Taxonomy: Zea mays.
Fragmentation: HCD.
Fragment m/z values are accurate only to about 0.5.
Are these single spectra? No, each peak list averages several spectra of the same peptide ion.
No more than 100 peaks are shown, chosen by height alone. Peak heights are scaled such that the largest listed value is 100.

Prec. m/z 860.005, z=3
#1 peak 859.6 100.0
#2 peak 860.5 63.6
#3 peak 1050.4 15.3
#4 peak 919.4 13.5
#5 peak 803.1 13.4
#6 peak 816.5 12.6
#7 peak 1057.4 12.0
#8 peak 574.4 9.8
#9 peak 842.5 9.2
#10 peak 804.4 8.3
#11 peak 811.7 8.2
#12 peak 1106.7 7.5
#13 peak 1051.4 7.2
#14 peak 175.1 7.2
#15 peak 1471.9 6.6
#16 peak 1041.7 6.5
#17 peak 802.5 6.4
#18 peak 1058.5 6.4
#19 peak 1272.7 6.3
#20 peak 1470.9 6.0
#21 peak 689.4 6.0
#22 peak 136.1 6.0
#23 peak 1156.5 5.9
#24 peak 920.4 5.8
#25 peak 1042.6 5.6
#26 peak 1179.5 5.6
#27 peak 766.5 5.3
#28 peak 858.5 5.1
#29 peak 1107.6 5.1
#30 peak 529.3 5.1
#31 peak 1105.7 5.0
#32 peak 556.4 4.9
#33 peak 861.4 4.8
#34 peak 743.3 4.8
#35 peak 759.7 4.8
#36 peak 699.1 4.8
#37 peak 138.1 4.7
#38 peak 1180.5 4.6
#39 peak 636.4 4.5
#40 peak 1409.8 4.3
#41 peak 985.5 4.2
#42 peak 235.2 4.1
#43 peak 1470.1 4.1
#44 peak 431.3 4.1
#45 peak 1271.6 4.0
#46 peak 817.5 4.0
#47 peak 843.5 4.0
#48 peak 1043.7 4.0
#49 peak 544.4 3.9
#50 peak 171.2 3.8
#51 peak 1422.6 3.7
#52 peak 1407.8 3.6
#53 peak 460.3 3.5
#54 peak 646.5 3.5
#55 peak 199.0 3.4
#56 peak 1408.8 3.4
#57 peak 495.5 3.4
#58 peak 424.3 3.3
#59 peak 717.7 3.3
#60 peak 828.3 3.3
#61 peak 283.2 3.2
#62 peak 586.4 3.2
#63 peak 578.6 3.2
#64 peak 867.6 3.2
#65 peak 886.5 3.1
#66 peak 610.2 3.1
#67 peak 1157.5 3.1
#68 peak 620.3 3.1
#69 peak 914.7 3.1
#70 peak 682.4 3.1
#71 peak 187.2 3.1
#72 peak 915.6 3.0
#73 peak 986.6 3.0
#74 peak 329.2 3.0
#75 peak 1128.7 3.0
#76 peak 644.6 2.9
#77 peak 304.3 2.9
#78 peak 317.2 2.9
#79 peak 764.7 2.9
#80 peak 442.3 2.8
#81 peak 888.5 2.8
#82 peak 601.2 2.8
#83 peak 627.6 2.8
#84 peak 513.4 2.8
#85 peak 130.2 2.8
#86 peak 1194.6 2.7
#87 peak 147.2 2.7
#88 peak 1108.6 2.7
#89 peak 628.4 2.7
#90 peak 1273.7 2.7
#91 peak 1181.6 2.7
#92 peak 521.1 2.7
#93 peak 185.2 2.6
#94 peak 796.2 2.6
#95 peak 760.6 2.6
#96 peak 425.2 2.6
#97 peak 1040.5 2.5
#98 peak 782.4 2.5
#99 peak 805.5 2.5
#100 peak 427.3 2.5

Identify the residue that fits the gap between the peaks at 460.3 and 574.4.
The separation is 114.1, consistent with asparagine (N) at residue mass 114.0.

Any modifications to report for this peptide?
None.

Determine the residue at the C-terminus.
Arginine, symbol R.

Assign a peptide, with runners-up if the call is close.
GNGFHDAENDVDQEMDDDNGVER, probability 99%

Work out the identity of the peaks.
y1 (175.1); y2 (304.3); y4-H2O (442.3); y4 (460.3); b10++ (529.3); y5 (574.4); b6-H2O (610.2); b6 (628.4); b12++ (636.4); y6 (689.4); b14++ (764.7); y21+++ (803.1); y7 (804.4); y7 isotope (805.5); b8 (828.3); y8 (919.4); y8 isotope (920.4); y9 (1050.4); y9 isotope (1051.4); b10 (1057.4); b10 isotope (1058.5); b11 (1156.5); b11 isotope (1157.5); y10 (1179.5); y10 isotope (1180.5); b12 (1271.6); y12 (1422.6)

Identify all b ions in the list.
b6, b8, b10, b11, b12 and b14.

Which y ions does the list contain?
y1, y2, y4, y5, y6, y7, y8, y9, y10, y12 and y21.